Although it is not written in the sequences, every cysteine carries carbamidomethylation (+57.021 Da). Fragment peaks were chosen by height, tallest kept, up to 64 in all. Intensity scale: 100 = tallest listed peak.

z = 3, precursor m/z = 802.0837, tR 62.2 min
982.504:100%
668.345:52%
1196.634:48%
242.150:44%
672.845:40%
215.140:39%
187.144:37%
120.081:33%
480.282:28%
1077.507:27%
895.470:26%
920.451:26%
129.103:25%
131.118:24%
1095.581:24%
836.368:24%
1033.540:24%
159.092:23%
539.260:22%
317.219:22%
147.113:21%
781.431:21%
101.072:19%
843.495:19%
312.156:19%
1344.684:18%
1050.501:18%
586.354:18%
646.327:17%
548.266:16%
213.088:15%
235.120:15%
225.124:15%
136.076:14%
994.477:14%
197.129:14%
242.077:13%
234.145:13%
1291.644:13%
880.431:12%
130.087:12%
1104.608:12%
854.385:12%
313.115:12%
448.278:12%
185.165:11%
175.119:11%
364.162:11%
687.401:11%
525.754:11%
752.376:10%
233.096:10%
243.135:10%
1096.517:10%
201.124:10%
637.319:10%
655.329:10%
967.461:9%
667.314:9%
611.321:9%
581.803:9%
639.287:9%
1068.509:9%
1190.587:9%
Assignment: LQPHEFQGGTITISNLGMYGIK (confidence 99%)
PTMs: none | Chemical formula: C108H170N28O32S | Explained intensity: 65% | Bond coverage: 16 of 21 | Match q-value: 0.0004 | Source protein: Acetyltransferase component of pyruvate dehydrogenase complex (LOC116297632, A0A6P8I1U6) | Precursor neutral mass: 2403.229 Da | Order not shown by the fragments: L1-Q2, H4-F6, G20-I21
Assignments: 147.113 = y1 | 317.219 = y3 | 480.282 = y4 | 611.321 = y5 | 668.345 = y6 | 781.431 = y7 | 895.470 = y8 | 982.504 = y9 | 1095.581 = y10 | 1196.634 = y11 | 1033.540 = y19(2+) | 242.150 = b2 | 752.376 = b6 | 880.431 = b7 | 994.477 = b9 | 548.266 = b10(2+) | 655.329 = b12(2+) | 129.103 = y1-H2O | 130.087 = y1-NH3 | 225.124 = b2-NH3 | 1077.507 = b10-H2O | 539.260 = b10-H2O(2+) | 1190.587 = b11-H2O | 1291.644 = b12-H2O | 646.327 = b12-H2O(2+) | 187.144 = int TI-CO | 197.129 = int TI-H2O | 201.124 = int IS | 215.140 = int TI | 235.120 = int PH | 364.162 = int PHE | 639.287 = int PHEFQ | 101.072 = Q immonium | 120.081 = F immonium | 136.076 = Y immonium

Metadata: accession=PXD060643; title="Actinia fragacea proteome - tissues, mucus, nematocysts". The sample comes from Actinia fragacea. Cleaved with trypsin. Instrument: Q Exactive HF, HCD.